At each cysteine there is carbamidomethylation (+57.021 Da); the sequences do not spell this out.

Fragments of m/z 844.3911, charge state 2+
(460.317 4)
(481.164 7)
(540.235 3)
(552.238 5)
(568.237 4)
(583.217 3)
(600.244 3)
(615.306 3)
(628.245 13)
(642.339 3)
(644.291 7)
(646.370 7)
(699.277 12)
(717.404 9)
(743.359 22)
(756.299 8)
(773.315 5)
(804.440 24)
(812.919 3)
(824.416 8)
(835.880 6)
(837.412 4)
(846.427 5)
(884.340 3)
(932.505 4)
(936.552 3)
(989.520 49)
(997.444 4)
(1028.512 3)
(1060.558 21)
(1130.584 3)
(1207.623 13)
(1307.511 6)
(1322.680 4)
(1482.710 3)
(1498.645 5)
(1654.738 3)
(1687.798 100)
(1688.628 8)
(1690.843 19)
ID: AMYDFAGQSAGELSIK
Probability: 99%
Runners-up: none
PTMs: none | Formula: C74H114N18O25S | Calculated mass: 1686.7923 Da | Precursor error: -14.6 ppm | Backbone bonds with an ion: 9 of 15 | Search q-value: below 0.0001 | Protein: Myosin-1 (PDIGIT_LOCUS4519, A0A9W4XK58) | Residues: 1064-1079 | Protein's organism: Periconia digitata | Neutral mass: 1686.768 Da
Peak identities:
ion	m/z
y4	460.32
y6	646.37
y7	717.40
y8	804.44
y9	932.51
y10	989.52
y11	1060.56
y12	1207.62
y14 2+	743.36
b5	628.25
b6	699.28
b7	756.30
a5	600.24
p-NH3 2+	835.88
p	1687.80

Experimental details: Species: Periconia digitata. Proteolysis: trypsin. Spectra were acquired on timsTOF Pro.